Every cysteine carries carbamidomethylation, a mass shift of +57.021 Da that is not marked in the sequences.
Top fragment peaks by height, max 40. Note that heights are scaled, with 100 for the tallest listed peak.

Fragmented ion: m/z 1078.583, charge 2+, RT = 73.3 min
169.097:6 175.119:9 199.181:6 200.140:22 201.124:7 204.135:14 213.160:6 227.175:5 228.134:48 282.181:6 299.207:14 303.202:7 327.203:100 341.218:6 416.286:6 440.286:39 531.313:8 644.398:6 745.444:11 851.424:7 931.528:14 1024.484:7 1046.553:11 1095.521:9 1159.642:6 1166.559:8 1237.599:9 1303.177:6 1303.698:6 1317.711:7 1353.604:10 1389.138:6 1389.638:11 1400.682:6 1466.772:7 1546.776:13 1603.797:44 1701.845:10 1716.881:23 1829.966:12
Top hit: NLVIIGGGDSALDWTLDLVGK
Match probability: 99%
Modified residues: none
Elemental formula: C97H158N24O31
Calculated monoisotopic mass: 2155.1525 Da
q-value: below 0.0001
Source protein: Ferredoxin--NADP reductase 2 (H16_A2592, Q0K8J6)
Residues: 178-198
Organism: Cupriavidus necator
Measured neutral mass: 2155.151 Da
Order taken from the database: N1-L2, G7-D9, S10-A11, G20-K21
Assigned peaks:
327.203,b3
228.134,b2
1603.797,y16
440.286,b4
1716.881,y17
200.140,a2
299.207,a3
204.135,y2
931.528,y8
1546.776,y15
1829.966,y18
1046.553,y9
745.444,y7
531.313,y5
1317.711,y12
303.202,y3
644.398,y6
213.160,int. LV
1159.642,y10
341.218,int. IIGG
416.286,y4
199.181,int. II-CO
227.175,int. II

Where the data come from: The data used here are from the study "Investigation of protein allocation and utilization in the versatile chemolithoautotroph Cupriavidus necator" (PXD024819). The sample comes from Cupriavidus necator H16. Sample details: strain: H16 (DSM 428); genome: GCA_000009285.2; material: whole cells; setting: chemostat steady state; medium: minimal medium, ammonium limitation (fructose carbon source); dilution rate: 0.20 per hour. The peptides result from digestion with trypsin. Instrument: Q Exactive HF (fragmentation by HCD).